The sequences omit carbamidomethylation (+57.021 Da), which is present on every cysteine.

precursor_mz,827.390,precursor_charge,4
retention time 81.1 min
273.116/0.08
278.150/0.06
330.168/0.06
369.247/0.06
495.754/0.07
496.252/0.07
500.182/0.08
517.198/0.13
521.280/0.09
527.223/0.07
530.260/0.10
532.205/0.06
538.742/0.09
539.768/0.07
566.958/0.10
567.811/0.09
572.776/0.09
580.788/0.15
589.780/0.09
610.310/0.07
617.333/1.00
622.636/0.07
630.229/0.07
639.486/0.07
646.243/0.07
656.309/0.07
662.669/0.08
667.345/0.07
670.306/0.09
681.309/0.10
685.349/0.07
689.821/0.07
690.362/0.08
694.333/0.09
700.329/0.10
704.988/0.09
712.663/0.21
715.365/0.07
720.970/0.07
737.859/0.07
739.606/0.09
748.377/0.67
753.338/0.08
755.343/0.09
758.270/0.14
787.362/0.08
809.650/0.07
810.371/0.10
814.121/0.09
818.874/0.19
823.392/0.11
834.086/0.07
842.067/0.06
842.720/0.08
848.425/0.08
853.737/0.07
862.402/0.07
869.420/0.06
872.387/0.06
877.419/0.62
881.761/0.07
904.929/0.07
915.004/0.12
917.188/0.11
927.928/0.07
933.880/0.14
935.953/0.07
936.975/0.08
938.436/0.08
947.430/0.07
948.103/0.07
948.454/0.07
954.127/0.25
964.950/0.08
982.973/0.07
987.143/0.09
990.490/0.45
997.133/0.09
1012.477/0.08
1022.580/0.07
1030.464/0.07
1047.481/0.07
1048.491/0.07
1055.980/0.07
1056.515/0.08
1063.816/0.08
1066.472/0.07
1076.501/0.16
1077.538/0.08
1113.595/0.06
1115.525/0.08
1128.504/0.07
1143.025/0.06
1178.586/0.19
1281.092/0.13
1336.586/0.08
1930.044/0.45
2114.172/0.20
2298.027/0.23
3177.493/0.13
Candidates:
1) EGFNSEEASEVIHKEIEEATSLEMPMLEK (90%)
Modifications: none; Elemental formula: C141H224N34O53S2; Monoisotopic mass: 3305.5319 Da; Matched intensity: 37%; Cleavages seen: 9 of 28; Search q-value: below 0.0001; Neutral mass: 3305.531 Da; Stretches of unproven order: G2-E6, E7-E17, E18-A19, P25-K29
Fragment assignments:
617.33: y5
748.38: y6 +M
877.42: y7 +E
990.49: y8 +L
495.75: y8(2+)
1077.54: y9 +S
1178.59: y10 +T
689.82: y12(2+) +EA
881.76: y23(3+)
3177.49: y28
964.95: b17(2+)
1115.53: b20(2+) +EAT
853.74: b23(3+) +SLE
530.26: y9-H2O(2+)
580.79: y10-H2O(2+)
681.31: y12-NH3(2+)
517.20: b5-H2O
646.24: b6-H2O
1055.98: b19-H2O(2+)
1336.59: b24-H2O(2+)
330.17: int(SLE)
496.25: y8(2+) iso1

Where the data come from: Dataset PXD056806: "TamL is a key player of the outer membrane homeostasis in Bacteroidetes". Sample: Flavobacterium johnsoniae. Recorded for this sample: medium: CYE medium. Digestion was done with trypsin. Measurements were performed with timsTOF Pro as the instrument.